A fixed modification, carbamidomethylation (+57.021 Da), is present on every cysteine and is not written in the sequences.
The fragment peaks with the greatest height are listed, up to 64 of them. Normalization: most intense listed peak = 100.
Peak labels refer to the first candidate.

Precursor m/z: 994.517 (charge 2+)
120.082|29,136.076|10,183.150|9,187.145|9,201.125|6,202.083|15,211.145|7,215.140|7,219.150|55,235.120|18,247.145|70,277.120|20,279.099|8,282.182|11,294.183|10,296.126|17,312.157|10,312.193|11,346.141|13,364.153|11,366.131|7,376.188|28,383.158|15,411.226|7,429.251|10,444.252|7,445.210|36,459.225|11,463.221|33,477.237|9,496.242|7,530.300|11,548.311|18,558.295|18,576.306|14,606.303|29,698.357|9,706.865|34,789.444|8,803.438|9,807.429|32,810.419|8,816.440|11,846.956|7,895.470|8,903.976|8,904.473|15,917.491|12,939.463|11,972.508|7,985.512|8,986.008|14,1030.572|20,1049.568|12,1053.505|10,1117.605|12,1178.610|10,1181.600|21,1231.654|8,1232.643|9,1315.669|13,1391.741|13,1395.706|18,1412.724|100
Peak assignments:
* 296.13 = y2
* 383.16 = y3
* 496.24 = y4
* 807.43 = y7
* 1049.57 = y9
* 1178.61 = y10
* 1315.67 = y11
* 1412.72 = y12
* 706.87 = y12++
* 247.15 = b2
* 376.19 = b3
* 463.22 = b4
* 576.31 = b5
* 810.42 = b7
* 939.46 = b8
* 1053.51 = b9
* 1181.60 = b10
* 1391.74 = b12
* 803.44 = b14++
* 846.96 = b15++
* 903.98 = b16++
* 279.10 = y2-NH3
* 366.13 = y3-NH3
* 1395.71 = y12-NH3
* 698.36 = y12-NH3++
* 445.21 = b4-H2O
* 558.30 = b5-H2O
* 895.47 = b16-NH3++
* 219.15 = a2
* 548.31 = a5
* 985.51 = p-H2O++
* 986.01 = p-NH3++
* 183.15 = int. LP-CO
* 187.15 = int. LT-CO
* 201.13 = int. SL
* 202.08 = int. SN
* 211.15 = int. LP
* 215.14 = int. LT
* 235.12 = int. PH
* 277.12 = int. FQ[Deamidated]
* 294.18 = int. PLT-H2O
* 312.19 = int. PLT
* 346.14 = int. FQ[Deamidated]S-H2O
* 364.15 = int. FQ[Deamidated]S
* 477.24 = int. FQ[Deamidated]SL
* 606.30 = int. PHENK
* 120.08 = immonium F
* 136.08 = immonium Y
* 904.47 = b16++ M+1
First choice: VFQ[Deamidated]SLPHENKPLTLSNY (0.99)
Chemical formula: C91H138N22O28; Calculated monoisotopic mass: 1987.0051 Da; Source protein: Cystatin-B (CSTB, P04080)

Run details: The origin of the sample is Homo sapiens. Experimental condition: material: saliva; clinical group: healthy; fraction: 5. Fragmentation technique: HCD.